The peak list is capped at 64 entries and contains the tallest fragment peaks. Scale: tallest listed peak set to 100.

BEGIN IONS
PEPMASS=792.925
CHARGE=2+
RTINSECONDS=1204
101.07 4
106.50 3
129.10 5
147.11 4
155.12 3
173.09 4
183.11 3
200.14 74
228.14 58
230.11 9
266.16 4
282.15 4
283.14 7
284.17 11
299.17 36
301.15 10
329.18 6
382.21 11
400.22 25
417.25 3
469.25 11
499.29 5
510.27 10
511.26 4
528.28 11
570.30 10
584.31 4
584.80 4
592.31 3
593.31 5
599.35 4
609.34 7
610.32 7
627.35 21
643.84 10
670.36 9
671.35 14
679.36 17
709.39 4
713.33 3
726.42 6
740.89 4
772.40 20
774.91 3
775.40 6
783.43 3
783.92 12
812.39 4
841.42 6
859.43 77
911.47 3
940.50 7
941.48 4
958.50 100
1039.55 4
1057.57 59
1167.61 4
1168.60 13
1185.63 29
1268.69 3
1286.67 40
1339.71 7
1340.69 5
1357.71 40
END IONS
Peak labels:
immonium Q	101.07
y1-H2O+	129.10
y1+	147.11
int AT	173.09
a2+	200.14
b2+	228.14
int TQ	230.11
y2-H2O+	266.16
b3-NH3+	282.15
int ATQ-H2O	283.14
y2+	284.17
b3+	299.17
int ATQ	301.15
int TQV	329.18
b4-H2O+	382.21
b4+	400.22
y4+	469.25
b5-H2O+	510.27
b5-NH3+	511.26
b5+	528.28
y5+	570.30
y11-H2O++	584.31
y11-NH3++	584.80
y11++	593.31
a6+	599.35
b6-H2O+	609.34
b6-NH3+	610.32
b6+	627.35
y12++	643.84
y13-H2O++	670.36
y6+	671.35
y13++	679.36
b7-NH3+	709.39
b7+	726.42
y7+	772.40
parent-H2O++	783.92
y8-H2O+	841.42
y8+	859.43
y9-H2O+	940.50
y9-NH3+	941.48
y9+	958.50
y10-H2O+	1039.55
y10+	1057.57
y11-H2O+	1167.61
y11-NH3+	1168.60
y11+	1185.63
y12+	1286.67
y13-H2O+	1339.71
y13-NH3+	1340.69
y13+	1357.71
Ranking:
  NIATQVVSTTTGQHK (high)
Modifications: none | Monoisotopic mass: 1583.8267 Da | Intensity explained: 94% | From protein: DJ-1/PfpI domain-containing protein (MMP0559, Q6LZR5) | Observed mass: 1583.835 Da | Residues the ladder does not order: N1-I2, G12-Q13

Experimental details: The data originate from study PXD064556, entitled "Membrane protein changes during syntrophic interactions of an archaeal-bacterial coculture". Organisms in this study: Nitratidesulfovibrio vulgaris str. Hildenborough and Methanococcus maripaludis S2. The sample: material: whole cells; medium: CCMA medium, anaerobic, 37 °C; time: stationary phase. Protein digestion was performed with trypsin. Mass spectrometer Orbitrap Exploris 480, fragmentation HCD.